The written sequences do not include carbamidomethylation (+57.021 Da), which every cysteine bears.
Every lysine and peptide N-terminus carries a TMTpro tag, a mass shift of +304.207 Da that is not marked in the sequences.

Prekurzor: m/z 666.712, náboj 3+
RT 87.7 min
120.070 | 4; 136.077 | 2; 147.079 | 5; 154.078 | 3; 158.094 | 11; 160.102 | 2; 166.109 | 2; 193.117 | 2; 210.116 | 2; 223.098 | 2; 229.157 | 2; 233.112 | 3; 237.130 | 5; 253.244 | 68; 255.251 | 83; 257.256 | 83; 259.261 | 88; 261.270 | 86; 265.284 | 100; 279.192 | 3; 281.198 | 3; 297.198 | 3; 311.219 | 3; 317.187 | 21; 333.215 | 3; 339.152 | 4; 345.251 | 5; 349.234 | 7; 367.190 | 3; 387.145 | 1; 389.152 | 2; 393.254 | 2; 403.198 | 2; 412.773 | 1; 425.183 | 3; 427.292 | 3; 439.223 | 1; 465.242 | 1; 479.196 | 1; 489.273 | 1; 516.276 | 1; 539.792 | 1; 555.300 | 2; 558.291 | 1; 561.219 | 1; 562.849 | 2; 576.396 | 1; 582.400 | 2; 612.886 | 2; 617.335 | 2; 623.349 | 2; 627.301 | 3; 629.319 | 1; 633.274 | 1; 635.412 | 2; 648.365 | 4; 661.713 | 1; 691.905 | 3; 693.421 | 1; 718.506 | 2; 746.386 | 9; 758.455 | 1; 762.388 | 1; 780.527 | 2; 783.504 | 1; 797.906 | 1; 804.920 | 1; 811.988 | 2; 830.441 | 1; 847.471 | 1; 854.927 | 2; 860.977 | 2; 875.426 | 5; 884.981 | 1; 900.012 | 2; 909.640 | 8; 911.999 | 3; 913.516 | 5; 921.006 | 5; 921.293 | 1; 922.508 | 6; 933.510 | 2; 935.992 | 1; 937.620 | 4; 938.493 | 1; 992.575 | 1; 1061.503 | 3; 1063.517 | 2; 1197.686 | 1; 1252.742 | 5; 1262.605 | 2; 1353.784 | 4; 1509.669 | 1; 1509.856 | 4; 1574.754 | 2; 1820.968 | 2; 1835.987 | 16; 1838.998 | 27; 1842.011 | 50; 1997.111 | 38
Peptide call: KSIWEEQINSR, 90%
Molecular formula: C76[13C]14H146N20[15N]4O26
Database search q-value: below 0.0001
Observed mass: 1997.114 Da
Fragment assignments:
- 158.094: y1-NH3
- 746.386: y6
- 909.640: a3
- 1252.742: b5
- 875.426: y7
- 1509.856: b7
- 937.620: b3
- 1061.503: y8
- 811.988: b8 2+
- 617.335: y5
- 489.273: y4
- 412.773: b2 2+

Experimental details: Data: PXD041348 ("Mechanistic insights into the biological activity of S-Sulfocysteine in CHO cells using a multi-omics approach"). organism=Cricetulus griseus. Conditions of this sample: run type: fraction series; strain: CHO-K1 GS; material: cells; extract: tryptic peptides, high pH reversed-phase fraction; fraction: fraction 3. Digestion protease: trypsin. Instrument | timsTOF Pro.